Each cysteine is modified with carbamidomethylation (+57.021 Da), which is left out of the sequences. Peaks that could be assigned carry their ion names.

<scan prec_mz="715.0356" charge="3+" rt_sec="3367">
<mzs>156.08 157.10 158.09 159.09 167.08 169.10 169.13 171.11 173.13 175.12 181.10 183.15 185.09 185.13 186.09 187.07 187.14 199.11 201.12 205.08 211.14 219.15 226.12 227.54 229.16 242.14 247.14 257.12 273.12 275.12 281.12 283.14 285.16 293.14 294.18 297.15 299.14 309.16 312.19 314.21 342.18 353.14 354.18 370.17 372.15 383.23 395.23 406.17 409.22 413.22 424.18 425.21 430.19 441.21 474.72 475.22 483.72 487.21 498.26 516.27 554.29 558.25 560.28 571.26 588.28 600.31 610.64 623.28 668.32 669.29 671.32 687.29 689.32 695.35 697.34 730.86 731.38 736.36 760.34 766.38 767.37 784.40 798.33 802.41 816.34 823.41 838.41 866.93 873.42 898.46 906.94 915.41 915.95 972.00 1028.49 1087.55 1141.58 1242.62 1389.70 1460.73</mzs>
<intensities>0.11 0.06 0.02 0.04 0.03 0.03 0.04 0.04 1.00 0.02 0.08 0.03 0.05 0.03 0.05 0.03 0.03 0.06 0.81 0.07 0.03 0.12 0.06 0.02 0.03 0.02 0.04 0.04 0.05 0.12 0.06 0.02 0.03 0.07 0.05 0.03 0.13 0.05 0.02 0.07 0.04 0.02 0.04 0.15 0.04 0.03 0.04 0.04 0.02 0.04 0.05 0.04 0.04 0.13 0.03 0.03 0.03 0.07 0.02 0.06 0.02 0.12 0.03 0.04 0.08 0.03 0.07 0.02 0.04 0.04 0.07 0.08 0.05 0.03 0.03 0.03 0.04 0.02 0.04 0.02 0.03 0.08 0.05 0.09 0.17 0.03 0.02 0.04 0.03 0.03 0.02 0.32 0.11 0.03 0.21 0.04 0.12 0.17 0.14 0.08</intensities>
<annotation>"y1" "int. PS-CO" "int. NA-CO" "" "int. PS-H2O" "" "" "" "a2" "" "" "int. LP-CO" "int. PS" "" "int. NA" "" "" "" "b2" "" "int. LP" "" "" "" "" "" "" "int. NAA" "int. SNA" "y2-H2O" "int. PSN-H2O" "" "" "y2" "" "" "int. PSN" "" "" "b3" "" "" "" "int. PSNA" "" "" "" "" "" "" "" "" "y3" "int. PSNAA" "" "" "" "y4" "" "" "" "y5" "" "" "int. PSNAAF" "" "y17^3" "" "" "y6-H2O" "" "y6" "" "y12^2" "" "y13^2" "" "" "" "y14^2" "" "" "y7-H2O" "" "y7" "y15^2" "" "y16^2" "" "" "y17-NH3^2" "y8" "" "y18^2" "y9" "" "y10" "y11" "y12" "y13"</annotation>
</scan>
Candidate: SILPSNAAFTLIVEEAGHHH (secure, 99%)
Elemental formula: C96H147N27O29
Calculated monoisotopic mass: 2142.0858 Da
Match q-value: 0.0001
Protein match: Lipoprotein (MXAN_6837, Q1CXB9)
Measured neutral mass: 2142.085 Da
Order not fixed by the main ion series: S1-I2

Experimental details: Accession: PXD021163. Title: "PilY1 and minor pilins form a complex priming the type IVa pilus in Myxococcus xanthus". Source organism: Myxococcus xanthus DK 1622. Sample details: strain: DK1622 derivative. The peptides come from proteins digested with trypsin. The experiment used Q Exactive as its mass spectrometer.